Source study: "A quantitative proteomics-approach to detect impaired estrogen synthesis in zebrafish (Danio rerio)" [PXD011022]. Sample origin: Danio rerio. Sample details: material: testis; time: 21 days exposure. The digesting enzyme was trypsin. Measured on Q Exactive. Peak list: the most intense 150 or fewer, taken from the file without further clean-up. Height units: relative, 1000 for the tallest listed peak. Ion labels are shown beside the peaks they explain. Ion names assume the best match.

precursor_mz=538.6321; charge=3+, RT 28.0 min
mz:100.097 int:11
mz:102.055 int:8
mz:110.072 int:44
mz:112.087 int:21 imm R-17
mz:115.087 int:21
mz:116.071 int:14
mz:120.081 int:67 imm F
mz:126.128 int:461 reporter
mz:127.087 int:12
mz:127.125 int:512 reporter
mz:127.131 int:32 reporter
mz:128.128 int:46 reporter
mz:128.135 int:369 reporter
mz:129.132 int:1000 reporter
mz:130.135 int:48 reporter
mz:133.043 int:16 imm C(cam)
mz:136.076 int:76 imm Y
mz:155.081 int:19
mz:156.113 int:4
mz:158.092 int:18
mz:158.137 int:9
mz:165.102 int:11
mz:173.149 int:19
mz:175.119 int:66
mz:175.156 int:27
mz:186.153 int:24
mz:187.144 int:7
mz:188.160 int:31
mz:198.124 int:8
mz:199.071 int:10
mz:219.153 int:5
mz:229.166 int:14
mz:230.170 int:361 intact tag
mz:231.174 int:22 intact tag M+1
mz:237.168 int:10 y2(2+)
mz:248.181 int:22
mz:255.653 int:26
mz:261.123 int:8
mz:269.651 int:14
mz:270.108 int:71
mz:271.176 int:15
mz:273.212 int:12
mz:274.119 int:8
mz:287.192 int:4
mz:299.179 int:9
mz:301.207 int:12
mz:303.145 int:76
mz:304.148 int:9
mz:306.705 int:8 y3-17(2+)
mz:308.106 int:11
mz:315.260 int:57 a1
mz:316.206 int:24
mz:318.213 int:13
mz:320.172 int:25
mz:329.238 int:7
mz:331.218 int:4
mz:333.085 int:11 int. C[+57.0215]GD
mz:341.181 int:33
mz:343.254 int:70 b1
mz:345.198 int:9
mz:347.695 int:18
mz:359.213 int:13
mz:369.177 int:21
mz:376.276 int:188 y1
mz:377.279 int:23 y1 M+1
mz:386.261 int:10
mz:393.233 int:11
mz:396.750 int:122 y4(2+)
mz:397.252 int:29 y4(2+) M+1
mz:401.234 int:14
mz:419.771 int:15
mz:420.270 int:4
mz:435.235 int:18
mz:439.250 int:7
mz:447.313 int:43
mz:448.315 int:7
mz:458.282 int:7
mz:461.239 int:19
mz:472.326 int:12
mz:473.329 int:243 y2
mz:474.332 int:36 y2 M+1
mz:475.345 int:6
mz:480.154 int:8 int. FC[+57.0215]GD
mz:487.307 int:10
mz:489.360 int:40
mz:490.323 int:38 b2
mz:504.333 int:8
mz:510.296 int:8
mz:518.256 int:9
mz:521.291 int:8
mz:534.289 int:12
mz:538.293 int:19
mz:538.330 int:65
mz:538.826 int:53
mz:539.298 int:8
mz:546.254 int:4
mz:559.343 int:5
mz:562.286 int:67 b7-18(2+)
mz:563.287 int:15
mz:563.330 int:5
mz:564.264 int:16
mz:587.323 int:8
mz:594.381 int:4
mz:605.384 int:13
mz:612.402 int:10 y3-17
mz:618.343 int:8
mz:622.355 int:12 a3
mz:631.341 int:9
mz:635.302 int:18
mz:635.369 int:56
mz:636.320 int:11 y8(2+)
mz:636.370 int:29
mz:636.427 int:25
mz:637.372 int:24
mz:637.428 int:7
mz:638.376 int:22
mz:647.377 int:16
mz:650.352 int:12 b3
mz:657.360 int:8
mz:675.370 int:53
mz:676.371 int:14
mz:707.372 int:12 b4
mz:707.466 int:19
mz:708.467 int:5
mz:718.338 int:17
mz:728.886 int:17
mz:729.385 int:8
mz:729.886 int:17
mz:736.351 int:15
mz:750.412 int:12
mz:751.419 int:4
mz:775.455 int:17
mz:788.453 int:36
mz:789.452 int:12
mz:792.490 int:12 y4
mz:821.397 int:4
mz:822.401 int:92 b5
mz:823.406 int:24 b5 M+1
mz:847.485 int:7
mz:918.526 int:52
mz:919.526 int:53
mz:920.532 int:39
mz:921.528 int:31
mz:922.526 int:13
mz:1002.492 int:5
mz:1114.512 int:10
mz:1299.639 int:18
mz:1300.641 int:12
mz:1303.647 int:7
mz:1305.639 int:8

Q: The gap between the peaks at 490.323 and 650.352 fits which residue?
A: The separation is 160.029, consistent with cysteine (C) with carbamidomethylation at residue mass 160.031.

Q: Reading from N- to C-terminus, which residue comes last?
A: Lysine, symbol K.

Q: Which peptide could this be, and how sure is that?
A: [+229.1629]-IFC[+57.0215]GDYRPK[+229.1629], confident, 99%

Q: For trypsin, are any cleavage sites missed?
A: Count: 0.